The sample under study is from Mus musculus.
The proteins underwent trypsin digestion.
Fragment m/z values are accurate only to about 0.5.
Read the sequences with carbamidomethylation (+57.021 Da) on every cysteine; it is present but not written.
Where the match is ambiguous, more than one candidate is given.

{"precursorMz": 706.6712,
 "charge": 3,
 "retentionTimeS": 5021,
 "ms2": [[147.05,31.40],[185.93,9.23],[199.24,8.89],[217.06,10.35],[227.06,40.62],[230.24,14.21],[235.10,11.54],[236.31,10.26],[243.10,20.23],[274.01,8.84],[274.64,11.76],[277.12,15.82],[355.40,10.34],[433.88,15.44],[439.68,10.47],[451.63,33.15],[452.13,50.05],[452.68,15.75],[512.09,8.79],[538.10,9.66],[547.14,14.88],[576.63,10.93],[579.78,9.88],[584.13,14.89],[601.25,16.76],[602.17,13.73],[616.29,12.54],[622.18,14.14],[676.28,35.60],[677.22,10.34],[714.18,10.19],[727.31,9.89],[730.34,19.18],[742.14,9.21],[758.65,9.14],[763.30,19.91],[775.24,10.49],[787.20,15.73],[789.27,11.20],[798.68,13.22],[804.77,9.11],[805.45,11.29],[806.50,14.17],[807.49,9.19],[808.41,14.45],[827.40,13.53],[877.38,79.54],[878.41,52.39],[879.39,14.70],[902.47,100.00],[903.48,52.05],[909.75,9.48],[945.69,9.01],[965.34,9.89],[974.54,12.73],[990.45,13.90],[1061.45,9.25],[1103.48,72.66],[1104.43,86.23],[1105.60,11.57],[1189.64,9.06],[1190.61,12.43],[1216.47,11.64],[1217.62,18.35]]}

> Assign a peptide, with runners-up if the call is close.
FEIRTDDPELPEENQASK 99%

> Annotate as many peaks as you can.
147.05 y1; 217.06 y2-NH3 or y4^2; 277.12 b2; 451.63 y8^2; 547.14 y5; 676.28 y6; 677.22 y6+i; 805.45 y7; 877.38 b7; 878.41 b7+i; 902.47 y8; 903.48 y8+i; 974.54 b8; 1103.48 b9; 1216.47 b10

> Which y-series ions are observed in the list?
y1, y5, y6, y7 and y8.

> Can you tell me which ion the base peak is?
The peak at m/z 902.47 is the ion y8, which here means the last 8 residues (PEENQASK), charge 1+.